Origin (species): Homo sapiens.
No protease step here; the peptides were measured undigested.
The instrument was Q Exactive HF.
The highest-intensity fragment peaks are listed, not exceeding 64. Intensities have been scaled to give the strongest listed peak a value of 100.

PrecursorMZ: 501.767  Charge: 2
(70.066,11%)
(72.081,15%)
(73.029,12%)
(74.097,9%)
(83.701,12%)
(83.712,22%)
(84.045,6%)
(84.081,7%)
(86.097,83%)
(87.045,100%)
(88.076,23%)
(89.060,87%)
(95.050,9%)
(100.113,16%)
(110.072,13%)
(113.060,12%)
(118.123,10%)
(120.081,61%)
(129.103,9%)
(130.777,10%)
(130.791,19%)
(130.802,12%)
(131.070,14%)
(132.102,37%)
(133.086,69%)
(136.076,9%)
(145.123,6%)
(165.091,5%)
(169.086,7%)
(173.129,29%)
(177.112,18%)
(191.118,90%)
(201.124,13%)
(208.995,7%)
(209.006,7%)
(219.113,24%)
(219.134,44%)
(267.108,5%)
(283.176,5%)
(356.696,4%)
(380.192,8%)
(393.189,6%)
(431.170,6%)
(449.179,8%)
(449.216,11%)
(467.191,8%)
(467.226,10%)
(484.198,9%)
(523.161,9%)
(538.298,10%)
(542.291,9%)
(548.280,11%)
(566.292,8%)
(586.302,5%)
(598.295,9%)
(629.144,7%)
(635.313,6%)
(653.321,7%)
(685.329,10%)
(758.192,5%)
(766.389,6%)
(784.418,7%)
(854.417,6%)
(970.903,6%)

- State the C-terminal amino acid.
  Leucine or isoleucine (L/I).

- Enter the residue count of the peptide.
  9 residues long.

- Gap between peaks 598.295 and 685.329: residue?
  The residue matching the gap of 87.034 is serine (S), residue mass 87.032.

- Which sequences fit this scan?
  AFLEHSVSL
Conf.: high, 99%
Lower-ranked matches: none

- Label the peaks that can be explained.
  imm V: 72.081
imm E-H2O: 84.045
imm L/I: 86.097
imm H: 110.072
imm F: 120.081
y1: 132.102
a2: 191.118
y2-H2O: 201.124
b2: 219.113
y2: 219.134
int LEH: 380.192
int LEHS: 467.226
y5: 542.291
b5: 598.295
y6-H2O: 653.321
b6: 685.329
b7-H2O: 766.389
y7: 784.418

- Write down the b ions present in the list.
  b2, b5 and b6.